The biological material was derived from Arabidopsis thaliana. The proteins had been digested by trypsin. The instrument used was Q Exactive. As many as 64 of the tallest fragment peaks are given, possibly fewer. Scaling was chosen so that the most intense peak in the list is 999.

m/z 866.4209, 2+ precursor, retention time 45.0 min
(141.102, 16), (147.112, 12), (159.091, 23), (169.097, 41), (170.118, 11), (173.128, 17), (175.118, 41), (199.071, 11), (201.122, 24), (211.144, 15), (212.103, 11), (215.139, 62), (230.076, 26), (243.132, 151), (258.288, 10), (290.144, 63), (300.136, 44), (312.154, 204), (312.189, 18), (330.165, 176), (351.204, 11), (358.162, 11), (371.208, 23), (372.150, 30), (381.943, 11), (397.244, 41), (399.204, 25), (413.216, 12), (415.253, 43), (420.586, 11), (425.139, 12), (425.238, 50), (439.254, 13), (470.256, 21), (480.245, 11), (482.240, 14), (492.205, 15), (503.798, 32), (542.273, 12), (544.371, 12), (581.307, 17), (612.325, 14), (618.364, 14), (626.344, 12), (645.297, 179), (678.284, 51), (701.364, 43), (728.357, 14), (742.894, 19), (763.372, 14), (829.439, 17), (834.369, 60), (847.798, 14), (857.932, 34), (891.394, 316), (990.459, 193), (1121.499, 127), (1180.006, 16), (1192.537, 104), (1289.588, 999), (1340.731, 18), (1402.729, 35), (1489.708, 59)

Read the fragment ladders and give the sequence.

Since the precursor at m/z 866.4209 has charge 2+, its neutral mass is 1730.827 Da.

y ladder as read from the C-terminus, with water plus a proton (19.018) as the base:
y1 175.118: +156.100 = R
y2 290.144: +115.026 = D
y4 492.205: +202.061 = a mass that would fit A + M, or C + V, or D + S
y5 678.284: +186.079 = W
y ion 834.369: +156.085 = a mass that would fit R, or G + V
y ion 891.394: +57.025 = G
y ion 990.459: +99.065 = V
y ion 1121.499: +131.040 = M
y ion 1192.537: +71.038 = A
y ion 1289.588: +97.051 = P
y ion 1489.708: +200.120 = a mass that would fit L/I + S, or T + V
Between the last y ion and the whole peptide (MH+): 242.13 = a mass that would fit E + L/I, or K + N

b ions, from the N-terminus, starting at a proton (1.007):
b2 243.132: +242.125 = a mass that would fit E + L/I, or K + N
b3 330.165: +87.033 = S

b 330.165 plus y 1289.588 differs from the neutral mass plus two protons by 113.09 = L/I

Sequence with mass gaps: <242.125>SLPAMVG<156.085>W<202.061>DR. Any L could be I.

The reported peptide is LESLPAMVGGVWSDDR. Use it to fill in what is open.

242.125 Da is LE, whose residues add up to 242.127.
156.085 Da is GV, whose residues add up to 156.090.
202.061 Da is SD, whose residues add up to 202.059.
Its calculated mass is 1730.830 Da, and the precursor gives 1730.827.

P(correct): 0.99
Explained peaks: {"y12": 1289.588, "y8": 891.394, "b3-H2O": 312.154, "y9": 990.459, "y12(2+)": 645.297, "b3": 330.165, "b2": 243.132, "y10": 1121.499, "y11": 1192.537, "y2": 290.144, "a2": 215.139, "y7": 834.369, "y14": 1489.708, "y5": 678.284, "b4-H2O": 425.238, "int(PAM)": 300.136, "y1": 175.118, "int(PA)": 169.097, "int(PAMV)": 399.204, "int(SL)": 201.122, "imm. W": 159.091, "int(SL-CO)": 173.128, "int(PA-CO)": 141.102, "y4": 492.205, "int(LP)": 211.144}